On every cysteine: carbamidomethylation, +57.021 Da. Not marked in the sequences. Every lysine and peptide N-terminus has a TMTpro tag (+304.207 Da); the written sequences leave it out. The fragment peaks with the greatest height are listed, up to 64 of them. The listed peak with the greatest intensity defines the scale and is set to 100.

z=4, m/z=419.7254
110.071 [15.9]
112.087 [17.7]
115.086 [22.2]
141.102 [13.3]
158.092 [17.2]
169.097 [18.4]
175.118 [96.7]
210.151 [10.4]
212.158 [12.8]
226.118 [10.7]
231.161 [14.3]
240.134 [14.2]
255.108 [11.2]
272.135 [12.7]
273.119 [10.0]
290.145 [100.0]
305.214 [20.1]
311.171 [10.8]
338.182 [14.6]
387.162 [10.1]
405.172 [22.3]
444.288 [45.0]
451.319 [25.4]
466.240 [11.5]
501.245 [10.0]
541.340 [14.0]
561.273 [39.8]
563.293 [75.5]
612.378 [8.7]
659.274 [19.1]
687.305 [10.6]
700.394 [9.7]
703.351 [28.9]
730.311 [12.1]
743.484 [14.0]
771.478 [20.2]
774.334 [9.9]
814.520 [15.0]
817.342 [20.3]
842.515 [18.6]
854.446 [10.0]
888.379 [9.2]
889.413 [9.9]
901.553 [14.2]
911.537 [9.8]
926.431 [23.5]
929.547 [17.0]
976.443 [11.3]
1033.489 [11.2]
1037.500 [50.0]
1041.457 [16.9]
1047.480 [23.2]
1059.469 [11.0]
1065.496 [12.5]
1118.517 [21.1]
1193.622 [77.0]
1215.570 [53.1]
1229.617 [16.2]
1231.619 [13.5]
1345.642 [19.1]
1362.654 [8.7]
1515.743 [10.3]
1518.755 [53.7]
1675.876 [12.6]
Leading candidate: RPAAAASADRDDR
Est. probability: 99%
Alternative assignments: none
Modified residues: only the fixed ones
Calculated mass: 1674.8722 Da
Explained intensity: 52%
Stretches of unproven order: A8-D9
Fragment ions:
110.071 [15.9] = unassigned
112.087 [17.7] = imm. R-NH3
115.086 [22.2] = unassigned
141.102 [13.3] = PA-CO internal
158.092 [17.2] = y1-NH3
169.097 [18.4] = PA internal
175.118 [96.7] = y1
210.151 [10.4] = unassigned
212.158 [12.8] = unassigned
226.118 [10.7] = unassigned
231.161 [14.3] = b1++
240.134 [14.2] = PAA internal
255.108 [11.2] = unassigned
272.135 [12.7] = y2-H2O
273.119 [10.0] = y2-NH3
290.145 [100.0] = y2
305.214 [20.1] = intact tag
311.171 [10.8] = PAAA internal
338.182 [14.6] = unassigned
387.162 [10.1] = y3-H2O
405.172 [22.3] = y3
444.288 [45.0] = unassigned
451.319 [25.4] = unassigned
466.240 [11.5] = unassigned
501.245 [10.0] = unassigned
541.340 [14.0] = b2-NH3
561.273 [39.8] = y4
563.293 [75.5] = unassigned
612.378 [8.7] = b3-NH3
659.274 [19.1] = y5-NH3
687.305 [10.6] = unassigned
700.394 [9.7] = unassigned
703.351 [28.9] = unassigned
730.311 [12.1] = y6-NH3
743.484 [14.0] = a5
771.478 [20.2] = b5
774.334 [9.9] = unassigned
814.520 [15.0] = a6
817.342 [20.3] = y7-NH3
842.515 [18.6] = b6
854.446 [10.0] = unassigned
888.379 [9.2] = y8-NH3
889.413 [9.9] = unassigned
901.553 [14.2] = a7
911.537 [9.8] = b7-H2O
926.431 [23.5] = unassigned
929.547 [17.0] = b7
976.443 [11.3] = y9
1033.489 [11.2] = unassigned
1037.500 [50.0] = unassigned
1041.457 [16.9] = unassigned
1047.480 [23.2] = y10
1059.469 [11.0] = unassigned
1065.496 [12.5] = unassigned
1118.517 [21.1] = y11
1193.622 [77.0] = unassigned
1215.570 [53.1] = y12
1229.617 [16.2] = unassigned
1231.619 [13.5] = unassigned
1345.642 [19.1] = unassigned
1362.654 [8.7] = unassigned
1515.743 [10.3] = unassigned
1518.755 [53.7] = unassigned
1675.876 [12.6] = p

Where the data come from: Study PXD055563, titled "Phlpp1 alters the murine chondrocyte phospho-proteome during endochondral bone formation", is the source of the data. Derived from Mus musculus. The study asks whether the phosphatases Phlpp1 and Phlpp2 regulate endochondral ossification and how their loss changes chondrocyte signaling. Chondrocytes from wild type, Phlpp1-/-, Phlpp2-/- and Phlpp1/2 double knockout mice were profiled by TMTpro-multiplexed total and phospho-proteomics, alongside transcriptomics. Recorded for this sample: material: chondrocytes; extract: total protein (unenriched); fraction: 03. The proteins underwent trypsin digestion. The peptides were measured on Orbitrap Fusion Lumos.